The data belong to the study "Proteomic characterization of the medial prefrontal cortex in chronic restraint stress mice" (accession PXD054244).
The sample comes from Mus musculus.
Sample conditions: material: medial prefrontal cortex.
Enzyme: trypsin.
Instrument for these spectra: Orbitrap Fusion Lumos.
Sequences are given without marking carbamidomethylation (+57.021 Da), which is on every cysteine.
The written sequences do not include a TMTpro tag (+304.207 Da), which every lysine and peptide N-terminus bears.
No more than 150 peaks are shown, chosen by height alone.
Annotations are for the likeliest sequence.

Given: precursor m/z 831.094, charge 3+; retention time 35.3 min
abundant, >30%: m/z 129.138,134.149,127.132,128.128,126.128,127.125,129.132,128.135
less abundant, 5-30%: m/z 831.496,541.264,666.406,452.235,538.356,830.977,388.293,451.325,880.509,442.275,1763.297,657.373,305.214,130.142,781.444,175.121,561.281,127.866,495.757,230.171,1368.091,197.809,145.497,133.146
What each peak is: 451.33 y1 +K, 538.36 y2 +S, 666.41 y4 +GA, 781.44 y5 +D, 880.51 y6 +V, 442.28 b1 +H, 657.37 b4 +GGT, 541.26 b7^2+ +YTC, 452.24 b6-H2O^2+, 305.21 whole tag, 126.13 tag reporter, 127.13 tag reporter, 127.13 tag reporter, 128.13 tag reporter, 128.14 tag reporter, 129.13 tag reporter, 129.14 tag reporter, 130.14 tag reporter, 133.15 tag reporter, 134.15 tag reporter
Proposed peptide: HGGTYTCMAQTVVDGASK - 0.90
Modified residues: only the fixed ones
Calculated mass: 2490.2492 Da
Share of listed intensity explained: 85%
Bond coverage: 8 of 17
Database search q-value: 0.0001
Source protein: Contactin-2 (Cntn2, Q61330)
Position in protein: 583-600
Measured neutral mass: 2490.260 Da